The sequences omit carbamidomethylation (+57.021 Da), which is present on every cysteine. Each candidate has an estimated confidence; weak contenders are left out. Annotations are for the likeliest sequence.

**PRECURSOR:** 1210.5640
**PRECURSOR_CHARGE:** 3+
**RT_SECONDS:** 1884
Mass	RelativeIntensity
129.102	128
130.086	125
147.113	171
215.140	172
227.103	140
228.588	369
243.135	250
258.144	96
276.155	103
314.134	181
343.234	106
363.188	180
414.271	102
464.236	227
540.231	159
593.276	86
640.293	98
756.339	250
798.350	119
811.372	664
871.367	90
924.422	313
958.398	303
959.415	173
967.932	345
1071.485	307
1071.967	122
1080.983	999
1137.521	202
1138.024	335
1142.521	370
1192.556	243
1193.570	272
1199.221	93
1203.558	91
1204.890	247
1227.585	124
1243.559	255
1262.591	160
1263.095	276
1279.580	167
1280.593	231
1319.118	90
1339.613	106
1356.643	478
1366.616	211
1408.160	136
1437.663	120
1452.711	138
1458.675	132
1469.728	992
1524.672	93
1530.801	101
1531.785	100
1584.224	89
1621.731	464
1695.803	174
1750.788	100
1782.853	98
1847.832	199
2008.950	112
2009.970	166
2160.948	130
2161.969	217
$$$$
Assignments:
* 147.113 = y1
* 276.155 = y2
* 363.188 = y3
* 464.236 = y4
* 593.276 = y5
* 756.339 = y6
* 871.367 = y7
* 958.398 = y8
* 1071.485 = y9
* 1142.521 = y10
* 1279.580 = y11
* 640.293 = y11^2+
* 1366.616 = y12
* 1437.663 = y13
* 1524.672 = y14
* 1621.731 = y15
* 811.372 = y15^2+
* 1750.788 = y16
* 1847.832 = y17
* 924.422 = y17^2+
* 967.932 = y18^2+
* 2160.948 = y20
* 1080.983 = y20^2+
* 1137.521 = y21^2+
* 1262.591 = y23^2+
* 1408.160 = y25^2+
* 1458.675 = y26^2+
* 243.135 = b2
* 1243.559 = b10
* 1356.643 = b11
* 1469.728 = b12
* 1695.803 = b14
* 1782.853 = b15
* 2008.950 = b17
* 129.102 = y1-H2O
* 130.086 = y1-NH3
* 258.144 = y2-H2O
* 959.415 = y18-NH3^2+
* 1071.967 = y20-H2O^2+
* 798.350 = b7-NH3
* 1339.613 = b11-NH3
* 1452.711 = b12-NH3
* 215.140 = a2
* 1204.890 = precursor-NH3^3+
* 227.103 = internal-PE
* 314.134 = internal-PES
* 540.231 = internal-PESPE
* 1138.024 = y21^2+ M+1
* 1263.095 = y23^2+ M+1
* 1280.593 = y11 M+1
* 2009.970 = b17 M+1
* 2161.969 = y20 M+1
Proposed sequence: IEEDNLTYQHLLPESPEPSASHALSDYETSEK
Probability: 0.99
PTMs: none
Molecular formula: C157H237N39O60
Intensity explained: 87%
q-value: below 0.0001
Protein: CDK5 regulatory subunit-associated protein 2 (CDK5RAP2, Q96SN8)
Residues whose order the peaks leave open: I1-E2, E3-L6, Y8-Q9, P13-E14

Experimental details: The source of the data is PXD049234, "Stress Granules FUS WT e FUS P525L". The origin of the sample is Homo sapiens. Conditions of this sample: material: stress granule immunoprecipitate; genotype: FUS wild type; treatment: anti-GFP pull-down (GFP-G3BP1); stress: sodium arsenite 0.5 mM. Enzymatic digestion was performed using trypsin. The mass spectrometer used was Orbitrap Exploris 480, with HCD as the fragmentation method.